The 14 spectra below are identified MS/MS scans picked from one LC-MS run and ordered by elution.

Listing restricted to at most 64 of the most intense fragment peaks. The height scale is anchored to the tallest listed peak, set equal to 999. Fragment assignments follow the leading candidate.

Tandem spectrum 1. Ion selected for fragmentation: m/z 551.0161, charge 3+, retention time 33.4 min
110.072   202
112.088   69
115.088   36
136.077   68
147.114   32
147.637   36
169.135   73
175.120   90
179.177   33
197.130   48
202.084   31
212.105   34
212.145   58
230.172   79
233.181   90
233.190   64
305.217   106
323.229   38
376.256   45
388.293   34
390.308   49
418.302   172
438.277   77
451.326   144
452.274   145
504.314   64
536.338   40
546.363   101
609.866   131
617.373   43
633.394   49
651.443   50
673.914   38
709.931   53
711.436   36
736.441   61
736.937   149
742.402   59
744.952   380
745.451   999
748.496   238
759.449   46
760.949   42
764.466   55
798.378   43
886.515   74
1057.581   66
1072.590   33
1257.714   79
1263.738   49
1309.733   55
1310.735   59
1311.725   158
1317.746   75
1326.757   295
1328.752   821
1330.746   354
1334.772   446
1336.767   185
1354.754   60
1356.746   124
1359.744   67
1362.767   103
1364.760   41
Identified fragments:
| m/z | ion |
|---|---|
| 451.326 | y1 |
| 651.443 | y3 |
| 748.496 | y4 |
| 617.373 | y8++ |
| 418.302 | b1 |
| 546.363 | b2 |
| 633.394 | b3 |
| 452.274 | b5++ |
| 886.515 | b5-NH3 |
| 390.308 | a1 |
| 112.088 | immonium R-NH3 |
| 305.217 | tag ion |
Peptide call: [+304.2071]-LQSNRPVTK[+304.2071]
Confidence: 0.90
PTMs: a TMTpro tag on the N-terminus and a TMTpro tag on K9 | From protein: EG331392 protein (Gm5124, B2RQA0)

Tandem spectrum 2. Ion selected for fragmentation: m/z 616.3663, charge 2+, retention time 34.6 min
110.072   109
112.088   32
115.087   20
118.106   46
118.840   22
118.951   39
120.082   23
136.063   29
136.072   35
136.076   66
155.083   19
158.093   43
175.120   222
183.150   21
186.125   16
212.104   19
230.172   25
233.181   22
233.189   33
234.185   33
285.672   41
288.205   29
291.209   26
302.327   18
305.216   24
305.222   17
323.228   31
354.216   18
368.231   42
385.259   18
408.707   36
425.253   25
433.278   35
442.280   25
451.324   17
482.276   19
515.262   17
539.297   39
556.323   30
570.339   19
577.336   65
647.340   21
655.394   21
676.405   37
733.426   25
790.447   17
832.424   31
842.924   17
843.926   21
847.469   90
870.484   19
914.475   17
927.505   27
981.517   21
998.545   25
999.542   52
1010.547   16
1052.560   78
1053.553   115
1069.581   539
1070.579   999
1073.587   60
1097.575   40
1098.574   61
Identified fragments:
| m/z | ion |
|---|---|
| 175.120 | y1 |
| 288.205 | y2 |
| 385.259 | y3 |
| 442.280 | y4 |
| 556.323 | y6 |
| 655.394 | y7 |
| 870.484 | y10 |
| 577.336 | b4 |
| 676.405 | b5 |
| 733.426 | b6 |
| 790.447 | b7 |
| 847.469 | b8 |
| 158.093 | y1-NH3 |
| 368.231 | y3-NH3 |
| 425.253 | y4-NH3 |
| 482.276 | y5-NH3 |
| 539.297 | y6-NH3 |
| 212.104 | internal GGP |
| 112.088 | immonium R-NH3 |
| 305.216 | tag ion |
Peptide call: [+304.2071]-GGSAVGGGPLR
Confidence: 0.99
PTMs: a TMTpro tag on the N-terminus | From protein: Synaptotagmin-3 (Syt3, O35681)

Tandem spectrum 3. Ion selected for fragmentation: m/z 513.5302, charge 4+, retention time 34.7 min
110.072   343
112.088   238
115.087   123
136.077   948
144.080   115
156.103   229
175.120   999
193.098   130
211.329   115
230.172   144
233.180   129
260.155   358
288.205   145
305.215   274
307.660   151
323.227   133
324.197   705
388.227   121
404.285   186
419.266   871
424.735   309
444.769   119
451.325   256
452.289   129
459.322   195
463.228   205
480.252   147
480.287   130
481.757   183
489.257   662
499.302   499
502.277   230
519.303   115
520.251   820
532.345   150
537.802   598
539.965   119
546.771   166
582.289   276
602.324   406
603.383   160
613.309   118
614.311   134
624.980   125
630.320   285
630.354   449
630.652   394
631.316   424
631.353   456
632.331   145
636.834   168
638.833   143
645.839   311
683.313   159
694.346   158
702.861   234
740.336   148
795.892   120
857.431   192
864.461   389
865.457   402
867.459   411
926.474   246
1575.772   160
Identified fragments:
| m/z | ion |
|---|---|
| 175.120 | y1 |
| 519.303 | y4 |
| 260.155 | y4++ |
| 424.735 | y7++ |
| 489.257 | y8++ |
| 546.771 | y9++ |
| 582.289 | y10++ |
| 638.833 | y11++ |
| 702.861 | y12++ |
| 795.892 | y14++ |
| 324.197 | b3++ |
| 388.227 | b4++ |
| 444.769 | b5++ |
| 480.287 | b6++ |
| 537.802 | b7++ |
| 602.324 | b8++ |
| 645.839 | b9++ |
| 502.277 | y4-NH3 |
| 631.316 | y5-NH3 |
| 480.252 | y8-H2O++ |
| 630.320 | y11-NH3++ |
| 694.346 | y12-NH3++ |
| 630.354 | b3-NH3 |
| 636.834 | b9-H2O++ |
| 112.088 | immonium R-NH3 |
| 305.215 | tag ion |
Peptide call: [+304.2071]-RADQLADESLESTRR
Confidence: 0.99
PTMs: a TMTpro tag on the N-terminus | From protein: Synaptosomal-associated protein 25 (Snap25, P60879)

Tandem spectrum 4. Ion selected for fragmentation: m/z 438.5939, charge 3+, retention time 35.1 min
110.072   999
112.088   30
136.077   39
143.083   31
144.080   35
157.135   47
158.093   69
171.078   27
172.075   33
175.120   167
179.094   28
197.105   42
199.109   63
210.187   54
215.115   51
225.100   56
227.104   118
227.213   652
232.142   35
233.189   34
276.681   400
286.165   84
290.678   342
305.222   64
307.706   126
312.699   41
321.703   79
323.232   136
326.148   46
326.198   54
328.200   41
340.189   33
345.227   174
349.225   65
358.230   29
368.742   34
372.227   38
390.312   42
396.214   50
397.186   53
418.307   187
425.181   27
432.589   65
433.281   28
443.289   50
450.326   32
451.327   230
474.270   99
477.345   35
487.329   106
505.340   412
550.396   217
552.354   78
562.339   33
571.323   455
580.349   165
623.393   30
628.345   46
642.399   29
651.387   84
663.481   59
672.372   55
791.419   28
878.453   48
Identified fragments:
| m/z | ion |
|---|---|
| 175.120 | y1 |
| 232.142 | y2 |
| 345.227 | y3 |
| 474.270 | y4 |
| 571.323 | y5 |
| 286.165 | y5++ |
| 672.372 | y6 |
| 642.399 | b3 |
| 321.703 | b3++ |
| 372.227 | b4++ |
| 158.093 | y1-NH3 |
| 215.115 | y2-NH3 |
| 328.200 | y3-NH3 |
| 791.419 | y7-H2O |
| 396.214 | y7-H2O++ |
| 878.453 | y8-H2O |
| 312.699 | b3-H2O++ |
| 432.589 | prec-H2O+++ |
| 197.105 | internal SH-CO |
| 199.109 | internal TP |
| 225.100 | internal SH |
| 227.104 | internal PE |
| 326.148 | internal SHT |
| 340.189 | internal PEL |
| 110.072 | immonium H |
| 112.088 | immonium R-NH3 |
Peptide call: [+304.2071]-LSHTPELGR
Confidence: 0.99
PTMs: a TMTpro tag on the N-terminus | From protein: Putative RNA-binding protein 15B (Rbm15b, Q6PHZ5)

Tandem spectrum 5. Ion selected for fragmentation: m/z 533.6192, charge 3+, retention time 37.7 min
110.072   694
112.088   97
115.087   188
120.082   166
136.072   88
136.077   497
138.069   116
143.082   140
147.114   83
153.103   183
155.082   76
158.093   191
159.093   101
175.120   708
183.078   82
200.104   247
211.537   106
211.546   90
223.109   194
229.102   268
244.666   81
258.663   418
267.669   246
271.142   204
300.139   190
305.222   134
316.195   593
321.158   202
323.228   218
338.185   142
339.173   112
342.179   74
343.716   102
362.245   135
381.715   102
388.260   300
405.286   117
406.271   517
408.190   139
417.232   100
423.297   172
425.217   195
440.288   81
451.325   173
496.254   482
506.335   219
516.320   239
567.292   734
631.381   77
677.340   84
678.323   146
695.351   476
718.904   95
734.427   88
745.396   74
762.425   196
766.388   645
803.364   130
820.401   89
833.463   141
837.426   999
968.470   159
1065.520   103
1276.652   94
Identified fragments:
| m/z | ion |
|---|---|
| 175.120 | y1 |
| 338.185 | y2 |
| 425.217 | y3 |
| 496.254 | y4 |
| 567.292 | y5 |
| 695.351 | y6 |
| 766.388 | y7 |
| 837.426 | y8 |
| 968.470 | y9 |
| 1065.520 | y10 |
| 631.381 | b3 |
| 762.425 | b4 |
| 833.463 | b5 |
| 158.093 | y1-NH3 |
| 321.158 | y2-NH3 |
| 408.190 | y3-NH3 |
| 677.340 | y6-H2O |
| 678.323 | y6-NH3 |
| 339.173 | y6-H2O++ |
| 820.401 | y8-NH3 |
| 745.396 | b4-NH3 |
| 734.427 | a4 |
| 115.087 | internal AA-CO |
| 143.082 | internal AA |
| 200.104 | internal AQ |
| 229.102 | internal PM |
| 271.142 | internal AAQ |
| 300.139 | internal PMA |
| 342.179 | internal AAQA |
| 112.088 | immonium R-NH3 |
| 136.077 | immonium Y |
Peptide call: [+304.2071]-TQPMAAQAASYR
Confidence: 0.99
PTMs: a TMTpro tag on the N-terminus | From protein: RNA-binding protein 14 (Rbm14, Q8C2Q3)

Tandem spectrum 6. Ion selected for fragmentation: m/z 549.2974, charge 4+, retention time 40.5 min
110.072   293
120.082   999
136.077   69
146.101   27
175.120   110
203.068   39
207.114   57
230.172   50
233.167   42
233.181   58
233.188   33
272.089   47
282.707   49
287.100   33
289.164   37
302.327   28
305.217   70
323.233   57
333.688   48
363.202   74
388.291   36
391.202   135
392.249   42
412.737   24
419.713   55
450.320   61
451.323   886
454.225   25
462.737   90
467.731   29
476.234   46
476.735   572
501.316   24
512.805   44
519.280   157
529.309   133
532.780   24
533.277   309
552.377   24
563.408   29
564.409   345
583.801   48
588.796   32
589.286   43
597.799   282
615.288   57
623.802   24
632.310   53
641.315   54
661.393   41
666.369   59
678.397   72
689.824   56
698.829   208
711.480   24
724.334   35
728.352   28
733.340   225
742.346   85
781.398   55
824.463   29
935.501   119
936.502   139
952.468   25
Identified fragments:
| m/z | ion |
|---|---|
| 451.323 | y1 |
| 564.409 | y2 |
| 282.707 | y2++ |
| 711.480 | y3 |
| 392.249 | b1 |
| 529.309 | b2 |
| 666.369 | b3 |
| 333.688 | b3++ |
| 781.398 | b4 |
| 391.202 | b4++ |
| 419.713 | b5++ |
| 952.468 | b6 |
| 476.735 | b6++ |
| 533.277 | b7++ |
| 597.799 | b8++ |
| 641.315 | b9++ |
| 698.829 | b10++ |
| 742.346 | b11++ |
| 467.731 | b6-H2O++ |
| 588.796 | b8-H2O++ |
| 589.286 | b8-NH3++ |
| 632.310 | b9-H2O++ |
| 689.824 | b10-H2O++ |
| 733.340 | b11-H2O++ |
| 501.316 | a2 |
| 203.068 | internal SD |
| 287.100 | internal DGN |
| 110.072 | immonium H |
| 120.082 | immonium F |
| 305.217 | tag ion |
Peptide call: [+304.2071]-SHHDGNLESDSFLK[+304.2071]
Confidence: 0.99
PTMs: a TMTpro tag on the N-terminus and a TMTpro tag on K14 | From protein: Protein SON (Son, Q9QX47)

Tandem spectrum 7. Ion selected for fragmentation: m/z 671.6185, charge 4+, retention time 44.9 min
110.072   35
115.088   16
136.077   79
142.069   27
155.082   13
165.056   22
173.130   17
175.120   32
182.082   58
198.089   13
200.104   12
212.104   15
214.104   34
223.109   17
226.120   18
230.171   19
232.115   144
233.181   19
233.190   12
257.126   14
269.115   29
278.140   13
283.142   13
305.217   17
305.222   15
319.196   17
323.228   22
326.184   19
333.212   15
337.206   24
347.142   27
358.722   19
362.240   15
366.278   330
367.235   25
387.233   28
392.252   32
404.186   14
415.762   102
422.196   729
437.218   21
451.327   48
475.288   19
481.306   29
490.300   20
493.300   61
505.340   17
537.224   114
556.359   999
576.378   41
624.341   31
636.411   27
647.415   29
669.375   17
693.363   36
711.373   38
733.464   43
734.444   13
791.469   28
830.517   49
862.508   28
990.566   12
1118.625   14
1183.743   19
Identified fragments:
| m/z | ion |
|---|---|
| 451.327 | y1 |
| 636.411 | y3 |
| 733.464 | y4 |
| 367.235 | y4++ |
| 830.517 | y5 |
| 415.762 | y5++ |
| 392.252 | b1 |
| 505.340 | b2 |
| 576.378 | b3 |
| 647.415 | b4 |
| 734.444 | b5 |
| 791.469 | b6 |
| 862.508 | b7 |
| 990.566 | b8 |
| 1118.625 | b9 |
| 358.722 | y4-NH3++ |
| 305.217 | tag ion |
Peptide call: [+304.2071]-SLAASGAQQPDSPGGPQPPGQK[+304.2071]
Confidence: 0.90
PTMs: a TMTpro tag on the N-terminus and a TMTpro tag on K22 | From protein: Intracellular hyaluronan-binding protein 4 (Habp4, Q9JKS5)

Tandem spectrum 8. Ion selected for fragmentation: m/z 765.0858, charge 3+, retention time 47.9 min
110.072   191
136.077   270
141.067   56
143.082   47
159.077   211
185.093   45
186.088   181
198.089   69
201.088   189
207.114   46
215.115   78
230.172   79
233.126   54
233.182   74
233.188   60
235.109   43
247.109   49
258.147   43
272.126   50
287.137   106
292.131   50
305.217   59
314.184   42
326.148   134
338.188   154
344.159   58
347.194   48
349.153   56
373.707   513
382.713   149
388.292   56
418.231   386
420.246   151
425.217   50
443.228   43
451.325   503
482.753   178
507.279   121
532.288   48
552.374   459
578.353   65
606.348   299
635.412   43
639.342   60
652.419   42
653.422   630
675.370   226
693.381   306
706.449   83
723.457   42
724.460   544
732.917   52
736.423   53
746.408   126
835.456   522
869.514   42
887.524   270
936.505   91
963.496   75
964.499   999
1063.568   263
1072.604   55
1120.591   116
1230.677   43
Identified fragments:
| m/z | ion |
|---|---|
| 451.325 | y1 |
| 552.374 | y2 |
| 653.422 | y3 |
| 724.460 | y4 |
| 887.524 | y5 |
| 1072.604 | y7 |
| 1230.677 | y9 |
| 420.246 | b1 |
| 507.279 | b2 |
| 606.348 | b3 |
| 693.381 | b4 |
| 835.456 | b6 |
| 964.499 | b7 |
| 1063.568 | b8 |
| 1120.591 | b9 |
| 635.412 | y3-H2O |
| 706.449 | y4-H2O |
| 869.514 | y5-H2O |
| 675.370 | b4-H2O |
| 746.408 | b5-H2O |
| 578.353 | a3 |
| 936.505 | a7 |
| 141.067 | internal SA-H2O |
| 143.082 | internal AA |
| 159.077 | internal SA |
| 186.088 | internal GQ |
| 201.088 | internal AE |
| 207.114 | internal YA-CO |
| 235.109 | internal YA |
| 258.147 | internal VSA |
| 272.126 | internal AAE |
| 287.137 | internal TGQ |
| 292.131 | internal QY |
| 344.159 | internal GTGQ |
| 349.153 | internal GQY |
| 136.077 | immonium Y |
| 305.217 | tag ion |
Peptide call: [+304.2071]-DSVSAAEVGTGQYATTK[+304.2071]
Confidence: 0.99
PTMs: a TMTpro tag on the N-terminus and a TMTpro tag on K17

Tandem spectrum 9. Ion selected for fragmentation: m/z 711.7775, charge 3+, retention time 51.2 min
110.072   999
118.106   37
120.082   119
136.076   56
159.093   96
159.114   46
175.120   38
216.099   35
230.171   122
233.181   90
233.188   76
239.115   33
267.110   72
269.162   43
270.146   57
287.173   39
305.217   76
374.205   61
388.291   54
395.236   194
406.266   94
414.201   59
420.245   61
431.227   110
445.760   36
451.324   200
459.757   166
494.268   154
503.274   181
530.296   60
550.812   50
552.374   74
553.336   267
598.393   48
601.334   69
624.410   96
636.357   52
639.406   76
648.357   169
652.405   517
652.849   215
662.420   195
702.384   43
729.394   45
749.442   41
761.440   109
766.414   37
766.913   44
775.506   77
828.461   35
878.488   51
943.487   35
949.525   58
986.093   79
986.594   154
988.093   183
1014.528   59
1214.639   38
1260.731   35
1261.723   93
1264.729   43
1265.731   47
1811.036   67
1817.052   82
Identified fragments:
| m/z | ion |
|---|---|
| 451.324 | y1 |
| 552.374 | y2 |
| 639.406 | y3 |
| 406.266 | b1 |
| 636.357 | b3 |
| 749.442 | b4 |
| 878.488 | b5 |
| 949.525 | b6 |
| 305.217 | tag ion |
Peptide call: [+304.2071]-TTELEALK[+304.2071]STK[+304.2071]
Confidence: 0.90
PTMs: a TMTpro tag on the N-terminus, a TMTpro tag on K8 and a TMTpro tag on K11 | From protein: Neurofilament heavy polypeptide (Nefh, P19246)

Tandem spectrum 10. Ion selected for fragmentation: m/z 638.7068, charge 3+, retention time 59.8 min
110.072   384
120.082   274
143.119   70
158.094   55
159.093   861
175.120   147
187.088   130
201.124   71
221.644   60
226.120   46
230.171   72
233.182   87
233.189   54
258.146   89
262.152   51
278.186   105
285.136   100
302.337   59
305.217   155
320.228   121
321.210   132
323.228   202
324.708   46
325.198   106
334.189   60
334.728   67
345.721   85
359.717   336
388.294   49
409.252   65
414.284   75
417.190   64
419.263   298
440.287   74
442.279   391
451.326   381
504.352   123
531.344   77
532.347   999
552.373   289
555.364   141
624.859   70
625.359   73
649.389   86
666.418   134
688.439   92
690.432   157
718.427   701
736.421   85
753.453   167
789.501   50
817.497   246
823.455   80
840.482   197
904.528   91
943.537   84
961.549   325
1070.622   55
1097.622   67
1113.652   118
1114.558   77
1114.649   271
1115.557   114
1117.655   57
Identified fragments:
| m/z | ion |
|---|---|
| 451.326 | y1 |
| 552.373 | y2 |
| 666.418 | y3 |
| 753.453 | y4 |
| 840.482 | y5 |
| 1097.622 | y8 |
| 419.263 | b1 |
| 532.347 | b2 |
| 718.427 | b3 |
| 817.497 | b4 |
| 904.528 | b5 |
| 961.549 | b6 |
| 649.389 | y3-NH3 |
| 324.708 | y3-H2O++ |
| 325.198 | y3-NH3++ |
| 736.421 | y4-NH3 |
| 823.455 | y5-NH3 |
| 943.537 | b6-H2O |
| 504.352 | a2 |
| 690.432 | a3 |
| 789.501 | a4 |
| 201.124 | internal LS |
| 258.146 | internal SGL |
| 159.093 | immonium W |
| 305.217 | tag ion |
Peptide call: [+304.2071]-NIWVSGLSSNTK[+304.2071]
Confidence: 0.99
PTMs: a TMTpro tag on the N-terminus and a TMTpro tag on K12 | From protein: SAFB-like transcription modulator (Sltm, Q8CH25)

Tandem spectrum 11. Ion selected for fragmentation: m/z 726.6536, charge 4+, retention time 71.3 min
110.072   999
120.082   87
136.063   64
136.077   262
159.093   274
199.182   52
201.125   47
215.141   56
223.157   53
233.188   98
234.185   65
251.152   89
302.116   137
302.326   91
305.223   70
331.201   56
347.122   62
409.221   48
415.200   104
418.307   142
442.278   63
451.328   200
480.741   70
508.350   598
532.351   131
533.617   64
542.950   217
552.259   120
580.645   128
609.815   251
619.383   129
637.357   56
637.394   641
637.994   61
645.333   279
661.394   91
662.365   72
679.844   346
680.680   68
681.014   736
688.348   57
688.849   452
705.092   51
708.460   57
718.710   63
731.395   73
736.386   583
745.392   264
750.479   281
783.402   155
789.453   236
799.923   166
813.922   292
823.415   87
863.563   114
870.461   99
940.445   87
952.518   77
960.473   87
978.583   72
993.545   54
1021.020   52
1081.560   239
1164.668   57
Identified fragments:
| m/z | ion |
|---|---|
| 451.328 | y1 |
| 508.350 | y2 |
| 637.394 | y3 |
| 750.479 | y4 |
| 863.563 | y5 |
| 978.583 | y6 |
| 1164.668 | y7 |
| 418.307 | b1 |
| 532.351 | b2 |
| 661.394 | b3 |
| 789.453 | b4 |
| 952.518 | b5 |
| 1081.560 | b6 |
| 609.815 | b7++ |
| 645.333 | b8++ |
| 688.849 | b9++ |
| 745.392 | b10++ |
| 813.922 | b11++ |
| 542.950 | b11+++ |
| 870.461 | b12++ |
| 580.645 | b12+++ |
| 1021.020 | b14++ |
| 681.014 | b14+++ |
| 718.710 | b15+++ |
| 619.383 | y3-H2O |
| 679.844 | b9-H2O++ |
| 736.386 | b10-H2O++ |
| 201.125 | internal SI |
| 223.157 | internal IH-CO |
| 251.152 | internal IH |
| 302.116 | internal WD |
| 409.221 | internal HASI |
| 415.200 | internal LWD |
| 552.259 | internal HLWD |
| 110.072 | immonium H |
| 136.077 | immonium Y |
| 159.093 | immonium W |
Peptide call: [+304.2071]-LNEQYEHASIHLWDLLEGK[+304.2071]
Confidence: 0.99
PTMs: a TMTpro tag on the N-terminus and a TMTpro tag on K19 | From protein: Caprin-1 (Caprin1, Q60865)

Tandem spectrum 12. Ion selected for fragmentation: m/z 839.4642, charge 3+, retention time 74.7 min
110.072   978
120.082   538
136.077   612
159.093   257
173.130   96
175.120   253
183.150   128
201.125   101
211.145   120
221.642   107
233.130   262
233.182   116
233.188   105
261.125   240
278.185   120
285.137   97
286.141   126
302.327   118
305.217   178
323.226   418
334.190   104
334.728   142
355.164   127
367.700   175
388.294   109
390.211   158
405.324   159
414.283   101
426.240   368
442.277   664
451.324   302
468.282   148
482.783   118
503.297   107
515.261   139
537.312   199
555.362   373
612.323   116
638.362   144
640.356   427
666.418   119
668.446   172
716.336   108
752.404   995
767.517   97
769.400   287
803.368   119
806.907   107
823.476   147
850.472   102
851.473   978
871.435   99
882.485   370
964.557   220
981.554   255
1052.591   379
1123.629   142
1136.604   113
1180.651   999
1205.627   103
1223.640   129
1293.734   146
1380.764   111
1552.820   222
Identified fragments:
| m/z | ion |
|---|---|
| 175.120 | y1 |
| 390.211 | y3 |
| 503.297 | y4 |
| 640.356 | y5 |
| 769.400 | y6 |
| 882.485 | y7 |
| 981.554 | y8 |
| 1052.591 | y9 |
| 1123.629 | y10 |
| 1180.651 | y11 |
| 1293.734 | y12 |
| 1380.764 | y13 |
| 1552.820 | y15 |
| 537.312 | b2 |
| 752.404 | b4 |
| 851.473 | b5 |
| 964.557 | b6 |
| 1136.604 | b8 |
| 1223.640 | b9 |
| 1205.627 | b9-H2O |
| 823.476 | a5 |
| 173.130 | internal SI-CO |
| 201.125 | internal SI |
| 286.141 | internal LGD |
| 110.072 | immonium H |
| 305.217 | tag ion |
Peptide call: [+304.2071]-TMTNVLGDSIGAAVIEHLSQR
Confidence: 0.99
PTMs: a TMTpro tag on the N-terminus | From protein: Excitatory amino acid transporter 4 (Slc1a6, O35544)

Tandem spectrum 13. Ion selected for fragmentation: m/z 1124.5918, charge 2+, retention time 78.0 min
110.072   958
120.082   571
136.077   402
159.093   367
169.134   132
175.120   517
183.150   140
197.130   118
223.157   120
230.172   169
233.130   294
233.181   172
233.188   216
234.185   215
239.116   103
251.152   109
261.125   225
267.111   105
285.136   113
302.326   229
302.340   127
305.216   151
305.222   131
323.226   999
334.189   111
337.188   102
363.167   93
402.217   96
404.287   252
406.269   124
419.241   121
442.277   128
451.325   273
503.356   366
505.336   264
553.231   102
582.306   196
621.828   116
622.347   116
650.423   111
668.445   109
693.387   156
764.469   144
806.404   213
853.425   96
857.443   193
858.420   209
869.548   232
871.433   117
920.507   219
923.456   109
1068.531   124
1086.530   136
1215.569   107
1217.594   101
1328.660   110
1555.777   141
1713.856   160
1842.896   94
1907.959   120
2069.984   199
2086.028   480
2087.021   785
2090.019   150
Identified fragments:
| m/z | ion |
|---|---|
| 175.120 | y1 |
| 419.241 | y3 |
| 582.306 | y4 |
| 858.420 | y6 |
| 1086.530 | y8 |
| 1215.569 | y9 |
| 1328.660 | y10 |
| 1555.777 | y12 |
| 1713.856 | y14 |
| 857.443 | y14++ |
| 1842.896 | y15 |
| 406.269 | b1 |
| 622.347 | b3 |
| 693.387 | b4 |
| 920.507 | b6 |
| 402.217 | y3-NH3 |
| 1068.531 | y8-H2O |
| 120.082 | immonium F |
| 136.077 | immonium Y |
| 305.216 | tag ion |
Peptide call: [+304.2071]-TESALNIEVEFEYPFR
Confidence: 0.99
PTMs: a TMTpro tag on the N-terminus | From protein: Synaptophysin (Syp, Q62277)

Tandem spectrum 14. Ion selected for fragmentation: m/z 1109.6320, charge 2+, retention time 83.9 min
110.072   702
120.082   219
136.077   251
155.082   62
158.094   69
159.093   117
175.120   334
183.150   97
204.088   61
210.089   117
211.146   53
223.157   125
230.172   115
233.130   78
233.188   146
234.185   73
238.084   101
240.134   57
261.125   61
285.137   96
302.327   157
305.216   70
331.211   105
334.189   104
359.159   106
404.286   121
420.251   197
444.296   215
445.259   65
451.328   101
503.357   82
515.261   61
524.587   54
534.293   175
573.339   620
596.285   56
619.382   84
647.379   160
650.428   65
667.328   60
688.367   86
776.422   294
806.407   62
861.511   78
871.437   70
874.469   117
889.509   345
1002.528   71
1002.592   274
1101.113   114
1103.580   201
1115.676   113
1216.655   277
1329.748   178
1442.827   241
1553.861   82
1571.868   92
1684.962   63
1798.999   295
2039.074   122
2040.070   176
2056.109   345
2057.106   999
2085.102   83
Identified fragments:
| m/z | ion |
|---|---|
| 175.120 | y1 |
| 331.211 | y3 |
| 444.296 | y4 |
| 573.339 | y5 |
| 688.367 | y6 |
| 874.469 | y8 |
| 1002.528 | y9 |
| 1103.580 | y10 |
| 1216.655 | y11 |
| 1329.748 | y12 |
| 1442.827 | y13 |
| 1571.868 | y14 |
| 1684.962 | y15 |
| 1798.999 | y16 |
| 420.251 | b1 |
| 534.293 | b2 |
| 647.379 | b3 |
| 776.422 | b4 |
| 889.509 | b5 |
| 1002.592 | b6 |
| 1115.676 | b7 |
| 158.094 | y1-NH3 |
| 1553.861 | y14-H2O |
| 619.382 | a3 |
| 861.511 | a5 |
| 1101.113 | prec-NH3++ |
| 305.216 | tag ion |
Peptide call: [+304.2071]-DNLELILTQSVDEIGVR
Confidence: 0.99
PTMs: a TMTpro tag on the N-terminus | From protein: Large ribosomal subunit protein bL9m (Mrpl9, Q99N94)

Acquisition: The sample derives from Mus musculus. Experimental condition: material: whole brain. Digestion was done with trypsin. Fragment spectra were generated by HCD and measured on Q Exactive HF-X.